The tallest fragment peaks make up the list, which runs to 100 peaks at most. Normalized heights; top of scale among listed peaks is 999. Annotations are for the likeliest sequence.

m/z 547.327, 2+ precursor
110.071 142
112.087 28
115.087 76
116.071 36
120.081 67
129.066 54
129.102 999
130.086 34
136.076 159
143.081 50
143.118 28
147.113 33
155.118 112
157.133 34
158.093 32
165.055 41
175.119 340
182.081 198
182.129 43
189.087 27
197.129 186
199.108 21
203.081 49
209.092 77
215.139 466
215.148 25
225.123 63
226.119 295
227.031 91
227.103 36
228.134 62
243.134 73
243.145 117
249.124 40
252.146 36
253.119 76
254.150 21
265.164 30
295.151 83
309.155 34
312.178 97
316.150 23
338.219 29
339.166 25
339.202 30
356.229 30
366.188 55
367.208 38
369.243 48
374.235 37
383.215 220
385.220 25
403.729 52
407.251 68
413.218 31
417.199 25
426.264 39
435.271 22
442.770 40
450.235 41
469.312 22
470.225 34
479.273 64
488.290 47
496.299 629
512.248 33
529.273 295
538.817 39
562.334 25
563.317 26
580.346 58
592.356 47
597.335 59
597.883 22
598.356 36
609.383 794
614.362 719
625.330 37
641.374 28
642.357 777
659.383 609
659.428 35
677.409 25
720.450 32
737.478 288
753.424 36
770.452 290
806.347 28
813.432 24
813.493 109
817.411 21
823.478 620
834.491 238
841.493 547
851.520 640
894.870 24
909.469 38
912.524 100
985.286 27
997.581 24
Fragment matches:
609.38	y5+
851.52	y7+
496.30	y4+
215.14	a2+
175.12	y1+
737.48	y6+
834.49	y7-NH3+
383.22	y3+
110.07	imm. H
312.18	y2+
295.15	y2-NH3+
243.13	b2+
479.27	y4-NH3+
225.12	b2-H2O+
580.35	b5-H2O+
366.19	y3-NH3+
369.24	y6++
592.36	y5-NH3+
538.82	p-NH3++
426.26	y7++
598.36	b5+
158.09	y1-NH3+
720.45	y6-NH3+
356.23	internal INK
112.09	imm. R-NH3
339.17	b3-H2O+
469.31	internal INKL
435.27	internal LLAH
Candidate sequences:
#1 EINKLLAHR (prob. 0.99)
Molecular formula: C48H84N16O13; Theoretical neutral mass: 1092.6404 Da; Backbone bonds with an ion: 7 of 8
Probably mixed in: REVSGIKAAY (2+, m/z 547.30): y1+ 182.08, y2+ 253.12, b3+ 385.22, b5+ 529.27, b6+ 642.36, b7+ 770.45, b8+ 841.49, b9+ 912.52

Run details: Sample source (organism): Homo sapiens. Conditions of this sample: material: lung tumor tissue; clinical group: non-small cell lung carcinoma; extract: MHC class I immunoprecipitation (W6/32), eluted peptides. Was there a digestion step? No, the peptides were measured without protease treatment. MS instrument: orbitrap.